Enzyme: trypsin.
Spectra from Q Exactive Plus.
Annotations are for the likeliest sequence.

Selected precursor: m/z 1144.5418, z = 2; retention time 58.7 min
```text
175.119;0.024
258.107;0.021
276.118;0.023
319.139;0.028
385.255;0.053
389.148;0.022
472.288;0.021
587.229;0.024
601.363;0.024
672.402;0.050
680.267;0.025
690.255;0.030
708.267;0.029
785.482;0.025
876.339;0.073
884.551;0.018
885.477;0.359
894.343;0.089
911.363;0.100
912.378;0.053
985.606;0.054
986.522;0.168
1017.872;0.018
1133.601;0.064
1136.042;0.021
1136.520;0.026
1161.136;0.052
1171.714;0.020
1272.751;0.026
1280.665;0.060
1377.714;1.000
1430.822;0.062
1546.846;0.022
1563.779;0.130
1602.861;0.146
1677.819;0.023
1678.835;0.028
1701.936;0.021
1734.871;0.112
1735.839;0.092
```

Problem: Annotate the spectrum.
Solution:
- y1, 175.119
- b3-H2O, 258.107
- b3, 276.118
- int FGN, 319.139
- y3, 385.255
- b4-H2O, 389.148
- y4, 472.288
- b7-NH3, 708.267
- y8, 885.477
- b8-NH3, 894.343
- b8, 911.363
- y9, 986.522
- y10, 1133.601
- precursor-NH3^2, 1136.042
- y11, 1280.665
- y12, 1377.714
- y13, 1563.779
- y14, 1677.819
- y14+i, 1678.835
- y15, 1734.871

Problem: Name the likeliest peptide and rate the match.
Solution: SSTMFGNWPFFTPSQTSPIR
Confidence: almost certain, 99%
Probably co-isolated: VQDDEVGDGTTSVTVLAAELLR/2 at m/z 1144.59, with b5 587.229, y5 601.363, y6 672.402, y7 785.482, y8 884.551, y9 985.606, y12 1272.751, y14 1430.822, y16 1602.861, y17 1701.936